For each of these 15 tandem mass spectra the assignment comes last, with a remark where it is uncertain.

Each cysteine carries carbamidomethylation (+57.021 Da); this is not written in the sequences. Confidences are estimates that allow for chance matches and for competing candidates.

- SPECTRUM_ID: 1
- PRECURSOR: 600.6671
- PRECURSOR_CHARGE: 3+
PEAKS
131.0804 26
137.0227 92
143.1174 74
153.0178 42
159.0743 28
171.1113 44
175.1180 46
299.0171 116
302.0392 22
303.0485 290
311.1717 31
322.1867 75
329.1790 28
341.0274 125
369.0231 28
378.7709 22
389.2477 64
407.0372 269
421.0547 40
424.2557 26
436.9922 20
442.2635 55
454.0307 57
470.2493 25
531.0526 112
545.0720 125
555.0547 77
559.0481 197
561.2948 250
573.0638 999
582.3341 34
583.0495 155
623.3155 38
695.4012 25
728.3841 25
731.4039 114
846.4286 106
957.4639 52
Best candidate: SAIGIGTLLQDGLGDTIR (0.90)
Identified fragments: {"561.2948": "y5", "731.4039": "y7", "846.4286": "y8", "389.2477": "y3", "442.2635": "b5", "957.4639": "y9-NH3", "175.1180": "y1", "311.1717": "b4-H2O", "329.1790": "b4", "159.0743": "b2", "131.0804": "a2", "424.2557": "b5-H2O", "695.4012": "b8-H2O"}

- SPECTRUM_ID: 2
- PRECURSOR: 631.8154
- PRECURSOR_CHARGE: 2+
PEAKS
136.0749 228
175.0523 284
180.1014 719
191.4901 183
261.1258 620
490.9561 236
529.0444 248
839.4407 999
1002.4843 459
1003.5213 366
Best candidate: LM[Oxidation]YPTYFVGR (0.60)
Identified fragments: {"839.4407": "y7", "261.1258": "b2", "1002.4843": "y8", "136.0749": "Imm-Y"}

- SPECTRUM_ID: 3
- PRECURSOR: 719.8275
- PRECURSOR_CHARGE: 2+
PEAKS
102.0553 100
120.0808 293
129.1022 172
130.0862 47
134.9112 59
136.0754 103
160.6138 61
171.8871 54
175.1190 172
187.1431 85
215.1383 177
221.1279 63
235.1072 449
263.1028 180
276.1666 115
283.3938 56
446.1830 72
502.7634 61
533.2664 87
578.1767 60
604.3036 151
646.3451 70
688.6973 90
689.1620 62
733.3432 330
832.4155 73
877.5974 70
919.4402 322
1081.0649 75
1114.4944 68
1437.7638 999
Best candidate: DFEQSVEAQETR (0.99)
Identified fragments: {"235.1072": "a2", "733.3432": "y6", "919.4402": "y8", "120.0808": "Imm-F", "263.1028": "b2", "175.1190": "y1", "604.3036": "y5", "276.1666": "y2", "102.0553": "Imm-E", "533.2664": "y4", "832.4155": "y7"}

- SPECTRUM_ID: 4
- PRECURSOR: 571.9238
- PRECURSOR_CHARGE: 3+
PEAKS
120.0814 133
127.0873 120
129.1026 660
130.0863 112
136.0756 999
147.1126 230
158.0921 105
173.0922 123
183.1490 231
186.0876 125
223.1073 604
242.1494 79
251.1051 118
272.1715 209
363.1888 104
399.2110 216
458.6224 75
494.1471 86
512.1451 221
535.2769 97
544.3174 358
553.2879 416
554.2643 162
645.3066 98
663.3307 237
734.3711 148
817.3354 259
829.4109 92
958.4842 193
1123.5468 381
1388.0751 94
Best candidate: DGGKDSAADYAQTASEK (0.90)
Identified fragments: {"136.0756": "Imm-Y", "129.1026": "y1-H2O", "817.3354": "b9", "663.3307": "y6", "147.1126": "y1", "734.3711": "y7", "173.0922": "y3-H2O++", "130.0863": "y1-NH3", "363.1888": "y3", "535.2769": "y5"}

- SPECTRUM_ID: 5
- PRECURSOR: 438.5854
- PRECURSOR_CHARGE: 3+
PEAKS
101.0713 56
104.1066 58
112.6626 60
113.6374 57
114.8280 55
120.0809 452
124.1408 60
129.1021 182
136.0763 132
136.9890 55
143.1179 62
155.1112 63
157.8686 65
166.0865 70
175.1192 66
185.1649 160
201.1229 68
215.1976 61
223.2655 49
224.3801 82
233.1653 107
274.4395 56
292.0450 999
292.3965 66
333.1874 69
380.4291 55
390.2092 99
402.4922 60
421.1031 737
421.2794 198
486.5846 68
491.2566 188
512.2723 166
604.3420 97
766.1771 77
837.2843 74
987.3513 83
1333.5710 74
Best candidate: VESPVVVITGASR (0.90)
Identified fragments: {"491.2566": "y5", "512.2723": "b5", "390.2092": "y4", "604.3420": "y6", "333.1874": "y3", "201.1229": "a2", "175.1192": "y1"}

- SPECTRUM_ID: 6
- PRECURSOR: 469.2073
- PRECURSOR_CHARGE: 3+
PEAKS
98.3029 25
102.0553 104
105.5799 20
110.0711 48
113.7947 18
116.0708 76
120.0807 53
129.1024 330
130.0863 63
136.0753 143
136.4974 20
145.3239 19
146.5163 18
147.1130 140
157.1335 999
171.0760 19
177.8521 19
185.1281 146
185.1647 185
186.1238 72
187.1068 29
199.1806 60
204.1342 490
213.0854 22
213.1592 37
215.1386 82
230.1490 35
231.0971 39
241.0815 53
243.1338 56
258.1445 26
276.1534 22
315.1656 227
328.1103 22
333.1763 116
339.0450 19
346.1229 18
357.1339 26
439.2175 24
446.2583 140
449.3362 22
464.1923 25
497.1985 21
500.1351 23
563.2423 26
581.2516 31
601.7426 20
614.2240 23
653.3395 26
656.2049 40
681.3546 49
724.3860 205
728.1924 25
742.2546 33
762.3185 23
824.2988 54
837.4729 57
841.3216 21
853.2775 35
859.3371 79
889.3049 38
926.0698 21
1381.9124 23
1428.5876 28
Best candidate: TEHETSSSSSPEK (0.90)
Identified fragments: {"129.1024": "y1-H2O", "147.1130": "y1", "102.0553": "Imm-E", "859.3371": "b8", "130.0863": "y1-NH3", "110.0711": "Imm-H", "231.0971": "b2", "187.1068": "y3++", "258.1445": "y2-H2O", "276.1534": "y2", "213.0854": "b2-H2O", "497.1985": "b4", "841.3216": "b8-H2O"}

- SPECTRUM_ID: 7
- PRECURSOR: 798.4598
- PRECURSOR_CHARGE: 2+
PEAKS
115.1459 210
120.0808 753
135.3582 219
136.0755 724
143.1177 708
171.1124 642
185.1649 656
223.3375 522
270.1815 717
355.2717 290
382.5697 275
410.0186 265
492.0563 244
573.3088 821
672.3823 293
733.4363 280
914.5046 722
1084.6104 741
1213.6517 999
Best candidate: VLGIEGIELVGINNR (0.90)
Identified fragments: {"1213.6517": "y11", "573.3088": "y5", "1084.6104": "y10", "914.5046": "y8", "270.1815": "b3", "143.1177": "int LG-CO", "185.1649": "a2", "171.1124": "int LG", "672.3823": "y6"}

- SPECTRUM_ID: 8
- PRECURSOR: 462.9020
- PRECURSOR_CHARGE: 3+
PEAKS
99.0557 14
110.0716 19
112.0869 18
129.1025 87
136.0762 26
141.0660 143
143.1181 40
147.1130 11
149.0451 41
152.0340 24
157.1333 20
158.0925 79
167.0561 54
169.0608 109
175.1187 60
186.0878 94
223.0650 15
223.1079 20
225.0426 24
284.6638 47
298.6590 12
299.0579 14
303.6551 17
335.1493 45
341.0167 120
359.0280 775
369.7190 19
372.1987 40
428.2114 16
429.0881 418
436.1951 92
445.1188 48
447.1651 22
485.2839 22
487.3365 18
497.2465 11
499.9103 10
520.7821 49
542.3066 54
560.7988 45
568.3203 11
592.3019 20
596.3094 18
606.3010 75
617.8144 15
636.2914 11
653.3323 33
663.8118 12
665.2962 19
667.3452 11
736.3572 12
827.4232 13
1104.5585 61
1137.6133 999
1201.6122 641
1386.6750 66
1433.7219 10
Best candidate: ANPGREGVGLNM[Oxidation]R (0.90)
Identified fragments: {"1137.6133": "y11-CH4SO", "1201.6122": "y11", "169.0608": "b2-NH3", "186.0878": "b2", "436.1951": "y3", "158.0925": "a2", "606.3010": "y5", "1104.5585": "y10", "175.1187": "y1", "542.3066": "y5-CH4SO", "372.1987": "y3-CH4SO", "485.2839": "y4-CH4SO", "592.3019": "y11-H2O++", "665.2962": "b7-NH3", "112.0869": "Imm-R-NH3", "303.6551": "y5++", "497.2465": "int PGREG"}

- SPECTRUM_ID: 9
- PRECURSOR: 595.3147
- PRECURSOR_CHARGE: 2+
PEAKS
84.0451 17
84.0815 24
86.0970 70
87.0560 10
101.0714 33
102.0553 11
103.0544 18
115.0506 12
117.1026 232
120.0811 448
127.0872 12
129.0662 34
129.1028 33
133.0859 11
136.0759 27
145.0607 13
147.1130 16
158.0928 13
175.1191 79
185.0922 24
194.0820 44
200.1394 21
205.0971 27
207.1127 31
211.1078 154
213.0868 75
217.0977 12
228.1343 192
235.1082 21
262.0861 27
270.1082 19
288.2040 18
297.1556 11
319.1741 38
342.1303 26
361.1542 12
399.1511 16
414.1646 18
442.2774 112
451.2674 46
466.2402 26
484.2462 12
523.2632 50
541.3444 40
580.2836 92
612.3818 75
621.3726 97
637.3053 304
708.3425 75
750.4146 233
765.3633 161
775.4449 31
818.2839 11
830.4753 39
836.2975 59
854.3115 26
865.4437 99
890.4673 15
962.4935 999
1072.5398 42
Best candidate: VQPDEGIYLR (0.99)
Identified fragments: {"962.4935": "y8", "750.4146": "y6", "228.1343": "b2", "211.1078": "b2-NH3", "865.4437": "y7", "621.3726": "y5", "175.1191": "y1", "213.0868": "int PD", "86.0970": "Imm-L/I", "451.2674": "y3", "1072.5398": "y9-H2O", "101.0714": "Imm-Q", "136.0759": "Imm-Y", "342.1303": "int PDE", "185.0922": "int PD-CO", "200.1394": "a2", "288.2040": "y2", "84.0451": "Imm-E-H2O", "399.1511": "int PDEG", "158.0928": "y1-NH3", "102.0553": "Imm-E"}

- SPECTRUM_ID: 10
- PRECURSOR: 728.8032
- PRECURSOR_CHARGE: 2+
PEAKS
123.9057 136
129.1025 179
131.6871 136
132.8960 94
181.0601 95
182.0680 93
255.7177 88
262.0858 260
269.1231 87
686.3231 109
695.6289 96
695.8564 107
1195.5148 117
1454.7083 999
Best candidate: NM[Oxidation]YQAM[Oxidation]GYYQR (0.60)
Identified fragments: {"262.0858": "b2", "1195.5148": "y9", "686.3231": "y5"}

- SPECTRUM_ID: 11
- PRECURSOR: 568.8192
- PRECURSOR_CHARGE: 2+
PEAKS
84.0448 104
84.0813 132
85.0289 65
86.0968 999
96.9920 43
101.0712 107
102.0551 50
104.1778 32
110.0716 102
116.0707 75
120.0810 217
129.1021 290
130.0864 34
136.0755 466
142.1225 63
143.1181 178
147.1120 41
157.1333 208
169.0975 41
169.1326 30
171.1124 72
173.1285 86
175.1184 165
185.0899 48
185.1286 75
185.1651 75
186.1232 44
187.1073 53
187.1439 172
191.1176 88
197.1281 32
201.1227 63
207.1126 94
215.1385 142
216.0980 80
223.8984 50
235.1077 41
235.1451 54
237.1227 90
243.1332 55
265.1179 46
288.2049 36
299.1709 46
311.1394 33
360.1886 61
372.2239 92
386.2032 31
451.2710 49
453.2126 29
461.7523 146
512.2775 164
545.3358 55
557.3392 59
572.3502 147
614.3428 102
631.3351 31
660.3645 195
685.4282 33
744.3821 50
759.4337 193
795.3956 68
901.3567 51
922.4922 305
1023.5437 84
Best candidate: ITYVDEKLR (0.99)
Identified fragments: {"86.0968": "Imm-L/I", "136.0755": "Imm-Y", "922.4922": "y7", "660.3645": "y5", "759.4337": "y6", "187.1439": "a2", "175.1184": "y1", "512.2775": "y8++", "461.7523": "y7++", "215.1385": "b2", "84.0813": "Imm-K-NH3", "84.0448": "Imm-E-H2O", "237.1227": "int TY-CO", "1023.5437": "y8", "360.1886": "b3-H2O", "545.3358": "y4", "102.0551": "Imm-E", "265.1179": "int TY", "288.2049": "y2", "197.1281": "b2-H2O"}

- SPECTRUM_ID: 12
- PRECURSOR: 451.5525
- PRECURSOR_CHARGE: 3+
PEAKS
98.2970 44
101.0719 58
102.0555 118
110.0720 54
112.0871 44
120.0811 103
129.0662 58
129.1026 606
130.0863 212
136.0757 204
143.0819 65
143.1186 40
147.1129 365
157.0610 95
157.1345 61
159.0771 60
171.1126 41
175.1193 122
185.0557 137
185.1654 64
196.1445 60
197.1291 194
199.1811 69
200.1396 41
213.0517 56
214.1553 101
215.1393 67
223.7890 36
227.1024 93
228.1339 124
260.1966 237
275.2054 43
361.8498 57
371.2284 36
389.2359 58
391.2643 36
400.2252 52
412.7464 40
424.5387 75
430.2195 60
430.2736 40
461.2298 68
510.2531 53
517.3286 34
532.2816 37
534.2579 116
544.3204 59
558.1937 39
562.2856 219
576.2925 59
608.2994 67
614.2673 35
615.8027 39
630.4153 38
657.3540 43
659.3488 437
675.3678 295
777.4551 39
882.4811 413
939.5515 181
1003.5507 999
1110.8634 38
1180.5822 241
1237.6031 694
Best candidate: M[Oxidation]SDPEM[Oxidation]IKEIK (0.99)
Identified fragments: {"1003.5507": "y8", "129.1026": "y1-H2O", "147.1129": "y1", "260.1966": "y2", "130.0863": "y1-NH3", "939.5515": "y8-CH4SO", "102.0555": "Imm-E", "430.2195": "precursor-CH4SO+++", "389.2359": "y3", "777.4551": "y6", "558.1937": "b5-H2O", "630.4153": "y5", "371.2284": "y3-H2O", "517.3286": "y4"}

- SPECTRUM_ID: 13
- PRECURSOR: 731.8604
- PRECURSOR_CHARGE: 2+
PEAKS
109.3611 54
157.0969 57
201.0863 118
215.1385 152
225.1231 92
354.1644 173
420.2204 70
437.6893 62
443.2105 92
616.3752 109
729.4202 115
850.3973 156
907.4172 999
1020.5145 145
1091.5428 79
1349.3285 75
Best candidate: EIEAIGGNTSASASR (0.90)
Identified fragments: {"907.4172": "y10", "354.1644": "b3-H2O", "850.3973": "y9", "215.1385": "a2", "1020.5145": "y11", "201.0863": "int EA", "225.1231": "b2-H2O", "443.2105": "b4", "1091.5428": "y12", "420.2204": "y4"}

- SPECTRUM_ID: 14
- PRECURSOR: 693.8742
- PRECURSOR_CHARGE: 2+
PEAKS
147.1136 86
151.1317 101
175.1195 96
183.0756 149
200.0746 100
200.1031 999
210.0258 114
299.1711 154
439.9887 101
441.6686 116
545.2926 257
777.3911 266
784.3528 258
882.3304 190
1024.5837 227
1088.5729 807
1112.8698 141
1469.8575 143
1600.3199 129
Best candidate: AQVPTIGLVM[Oxidation]GER (0.90)
Identified fragments: {"200.1031": "b2", "1088.5729": "y10", "777.3911": "y7", "1024.5837": "y10-CH4SO", "299.1711": "b3", "183.0756": "b2-NH3", "175.1195": "y1"}

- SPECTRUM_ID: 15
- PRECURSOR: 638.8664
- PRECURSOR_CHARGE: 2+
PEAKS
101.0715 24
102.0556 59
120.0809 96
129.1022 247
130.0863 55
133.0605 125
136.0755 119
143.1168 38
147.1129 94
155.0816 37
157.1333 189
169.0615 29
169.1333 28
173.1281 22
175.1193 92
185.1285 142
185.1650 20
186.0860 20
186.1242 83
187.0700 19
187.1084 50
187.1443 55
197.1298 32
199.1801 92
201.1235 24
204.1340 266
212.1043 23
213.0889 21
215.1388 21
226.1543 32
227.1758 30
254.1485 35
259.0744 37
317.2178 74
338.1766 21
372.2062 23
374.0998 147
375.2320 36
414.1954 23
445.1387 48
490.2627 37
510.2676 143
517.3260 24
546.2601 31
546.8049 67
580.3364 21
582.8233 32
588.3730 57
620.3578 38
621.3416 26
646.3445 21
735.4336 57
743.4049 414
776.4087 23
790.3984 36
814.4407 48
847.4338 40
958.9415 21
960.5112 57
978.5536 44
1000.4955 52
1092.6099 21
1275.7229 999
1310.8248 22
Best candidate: ALNDKFASLIGK (0.99)
Identified fragments: {"204.1340": "y2", "129.1022": "y1-H2O", "157.1333": "a2", "185.1285": "b2", "120.0809": "Imm-F", "147.1129": "y1", "186.1242": "y2-H2O", "317.2178": "y3", "546.8049": "y10++", "735.4336": "y7", "960.5112": "b9", "588.3730": "y6", "130.0863": "y1-NH3", "187.1084": "y2-NH3", "978.5536": "y9", "847.4338": "b8", "517.3260": "y5", "414.1954": "b4", "1092.6099": "y10"}

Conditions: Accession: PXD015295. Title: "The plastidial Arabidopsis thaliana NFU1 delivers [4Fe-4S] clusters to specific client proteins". Sample organism: Arabidopsis thaliana. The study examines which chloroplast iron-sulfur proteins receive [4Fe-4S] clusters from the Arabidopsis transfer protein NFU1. enzyme=trypsin. The mass spectrometer was Q Exactive. These are deconvoluted peaks, so an ion of higher charge, the precursor included, can appear at its 1+ m/z.